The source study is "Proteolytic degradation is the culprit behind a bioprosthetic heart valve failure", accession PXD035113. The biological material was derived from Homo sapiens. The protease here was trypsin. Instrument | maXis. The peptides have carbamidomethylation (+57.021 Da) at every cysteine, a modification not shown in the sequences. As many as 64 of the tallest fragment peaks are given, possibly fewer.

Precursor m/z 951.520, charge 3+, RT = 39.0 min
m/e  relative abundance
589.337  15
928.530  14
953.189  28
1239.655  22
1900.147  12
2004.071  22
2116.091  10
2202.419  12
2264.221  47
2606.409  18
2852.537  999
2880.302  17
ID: VFKDVFLEMNIPYSVVRGEQIQLK
Confidence in the match: uncertain, 60%
Observed mass: 2851.538 Da
Interpreted peaks: 2852.537 -> p | 2264.221 -> y19 | 2004.071 -> y17 | 1239.655 -> y21(2+) | 2606.409 -> y22 | 589.337 -> b5